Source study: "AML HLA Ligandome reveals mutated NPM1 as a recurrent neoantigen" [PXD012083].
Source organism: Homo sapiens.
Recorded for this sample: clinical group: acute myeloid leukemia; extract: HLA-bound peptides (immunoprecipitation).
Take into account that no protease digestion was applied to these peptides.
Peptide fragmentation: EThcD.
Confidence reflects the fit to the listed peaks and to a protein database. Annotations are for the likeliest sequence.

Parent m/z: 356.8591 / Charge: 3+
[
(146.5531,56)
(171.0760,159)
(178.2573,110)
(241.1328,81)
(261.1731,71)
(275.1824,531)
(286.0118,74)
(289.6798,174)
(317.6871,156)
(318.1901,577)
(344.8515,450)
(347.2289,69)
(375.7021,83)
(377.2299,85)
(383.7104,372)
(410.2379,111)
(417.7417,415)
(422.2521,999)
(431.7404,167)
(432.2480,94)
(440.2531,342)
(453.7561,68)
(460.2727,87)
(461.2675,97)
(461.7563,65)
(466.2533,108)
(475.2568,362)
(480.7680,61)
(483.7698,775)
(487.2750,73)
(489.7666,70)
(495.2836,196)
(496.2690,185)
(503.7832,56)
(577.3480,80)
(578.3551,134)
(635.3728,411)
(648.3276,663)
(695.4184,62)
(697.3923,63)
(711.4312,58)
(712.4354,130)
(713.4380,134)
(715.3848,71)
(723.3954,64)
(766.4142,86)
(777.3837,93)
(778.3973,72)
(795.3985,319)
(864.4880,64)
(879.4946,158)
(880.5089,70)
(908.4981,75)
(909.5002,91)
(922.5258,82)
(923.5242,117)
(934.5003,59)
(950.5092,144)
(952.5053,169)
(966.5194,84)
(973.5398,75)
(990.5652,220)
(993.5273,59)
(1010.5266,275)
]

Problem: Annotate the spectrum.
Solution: 648.33 -> z6 | 795.40 -> z7 | 431.74 -> b7^2+ | 475.26 -> b8^2+ | 275.18 -> c2 | 422.25 -> c3 | 578.36 -> c4 | 289.68 -> c4^2+ | 635.37 -> c5 | 318.19 -> c5^2+ | 766.41 -> c6 | 383.71 -> c6^2+ | 879.49 -> c7 | 440.25 -> c7^2+ | 966.52 -> c8 | 483.77 -> c8^2+ | 952.51 -> z8+1 | 241.13 -> b2-17 | 466.25 -> b8-18^2+ | 577.35 -> c4-1 | 377.23 -> a3

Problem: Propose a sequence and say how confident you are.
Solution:
  TRFRGMIST	99%

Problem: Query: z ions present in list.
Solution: z6 and z7.

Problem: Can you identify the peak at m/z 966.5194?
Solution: m/z 966.5194 is identified as c8, representing the first 8 residues (TRFRGMIS), charge 1+.

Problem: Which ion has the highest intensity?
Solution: m/z 422.2521 represents c3, namely the first 3 residues (TRF), charge 1+.

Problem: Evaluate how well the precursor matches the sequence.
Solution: The theoretical value, m/z 356.8588, yields a relative error of +0.8 ppm.